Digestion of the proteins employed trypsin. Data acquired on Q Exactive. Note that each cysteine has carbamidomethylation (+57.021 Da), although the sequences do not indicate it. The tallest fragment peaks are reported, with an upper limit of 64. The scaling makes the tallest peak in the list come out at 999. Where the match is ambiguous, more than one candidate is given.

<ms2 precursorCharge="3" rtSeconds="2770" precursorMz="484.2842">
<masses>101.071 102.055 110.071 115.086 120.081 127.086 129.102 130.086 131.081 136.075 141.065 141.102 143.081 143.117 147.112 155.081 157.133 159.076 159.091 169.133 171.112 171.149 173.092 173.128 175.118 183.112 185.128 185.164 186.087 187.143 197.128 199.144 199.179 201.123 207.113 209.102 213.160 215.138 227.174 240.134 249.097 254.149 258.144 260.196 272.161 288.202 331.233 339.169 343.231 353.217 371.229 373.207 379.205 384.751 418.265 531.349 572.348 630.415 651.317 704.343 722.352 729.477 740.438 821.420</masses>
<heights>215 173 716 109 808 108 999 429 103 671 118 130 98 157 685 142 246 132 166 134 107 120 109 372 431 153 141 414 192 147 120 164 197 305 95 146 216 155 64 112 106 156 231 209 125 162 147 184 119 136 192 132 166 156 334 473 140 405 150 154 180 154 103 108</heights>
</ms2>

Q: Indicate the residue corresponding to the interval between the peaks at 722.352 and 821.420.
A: The observed gap, 99.068, agrees with the residue mass of valine (V), 99.068.

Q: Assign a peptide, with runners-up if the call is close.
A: LQHANSAVVLSAIK
P(correct): 99%

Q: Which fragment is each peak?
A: 129.102 y1-H2O; 110.071 H immonium; 147.112 y1; 531.349 y5; 130.086 y1-NH3; 630.415 y6; 418.265 y4; 201.123 y4-NH3++; 258.144 SAV internal; 101.071 Q immonium; 260.196 y2; 371.229 VLSA internal; 722.352 b7; 379.205 b3; 254.149 LSA-H2O internal; 729.477 y7; 704.343 b7-H2O; 651.317 b6; 331.233 y3; 272.161 LSA internal; 240.134 SAV-H2O internal; 821.420 b8

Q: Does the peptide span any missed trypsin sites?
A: No missed cleavages.

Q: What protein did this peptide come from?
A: Clathrin/coatomer adaptor adaptin-like N-terminal domain-containing protein (PANT1444_LOCUS19258, A0A7S0NE38), residues 283 to 296.

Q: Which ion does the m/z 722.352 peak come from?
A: m/z 722.352, ion b7, the first 7 residues (LQHANSA), charge 1+.

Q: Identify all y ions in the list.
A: y1, y2, y3, y4, y5, y6 and y7.